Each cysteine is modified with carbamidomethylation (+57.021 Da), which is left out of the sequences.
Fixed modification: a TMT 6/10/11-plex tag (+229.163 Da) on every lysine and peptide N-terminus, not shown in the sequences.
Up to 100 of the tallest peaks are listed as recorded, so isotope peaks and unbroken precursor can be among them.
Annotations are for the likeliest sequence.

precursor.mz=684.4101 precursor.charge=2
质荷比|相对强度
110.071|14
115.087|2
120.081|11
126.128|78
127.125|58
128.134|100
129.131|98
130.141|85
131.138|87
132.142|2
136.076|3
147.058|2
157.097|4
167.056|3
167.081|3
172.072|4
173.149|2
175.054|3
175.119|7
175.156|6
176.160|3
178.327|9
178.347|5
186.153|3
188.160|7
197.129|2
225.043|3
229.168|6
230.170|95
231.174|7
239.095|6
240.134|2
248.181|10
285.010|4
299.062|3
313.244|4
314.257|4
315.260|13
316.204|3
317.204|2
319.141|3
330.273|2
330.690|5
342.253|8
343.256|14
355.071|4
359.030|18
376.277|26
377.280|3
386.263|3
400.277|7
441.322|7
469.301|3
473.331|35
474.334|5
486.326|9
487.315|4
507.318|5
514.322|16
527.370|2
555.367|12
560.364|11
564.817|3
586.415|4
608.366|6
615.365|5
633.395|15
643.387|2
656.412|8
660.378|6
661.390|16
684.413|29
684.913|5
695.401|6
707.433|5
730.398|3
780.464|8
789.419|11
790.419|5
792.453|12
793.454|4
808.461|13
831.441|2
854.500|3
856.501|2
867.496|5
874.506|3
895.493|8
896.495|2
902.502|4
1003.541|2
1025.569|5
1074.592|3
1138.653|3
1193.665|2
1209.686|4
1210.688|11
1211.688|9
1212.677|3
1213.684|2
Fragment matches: 376.277 is y1, 473.331 is y2, 560.364 is y3, 707.433 is y4, 854.500 is y5, 1025.569 is y7, 343.256 is b1, 400.277 is b2, 514.322 is b3, 661.390 is b4, 808.461 is b5, 895.493 is b6, 315.260 is a1, 486.326 is a3, 633.395 is a4, 780.464 is a5, 867.496 is a6, 684.413 is parent^2+, 319.141 is int. GNF, 120.081 is Imm-F, 230.170 is tag ion, 126.128 is reporter, 127.125 is reporter, 128.134 is reporter, 129.131 is reporter, 130.141 is reporter, 131.138 is reporter, 132.142 is reporter isotope, 231.174 is tag ion isotope, 377.280 is y1 isotope, 474.334 is y2 isotope, 684.913 is parent^2+ isotope, 896.495 is b6 isotope
Suggested sequence: LGNFFSPK
Confidence: very high
Chemical formula: C60[13C]8H104N12[15N]2O15
Mass error: +3.1 ppm
Intensity explained: 73%
From protein: Ras GTPase-activating-like protein IQGAP1 (IQGAP1, P46940)
Taxon: Homo sapiens
Observed mass: 1366.806 Da
Order not shown by the fragments: none

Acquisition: This sample is of Homo sapiens origin. Sample conditions: material: lower extremity artery. Proteins were digested with trypsin. Spectra from TripleTOF 5600, fragmentation method HCD.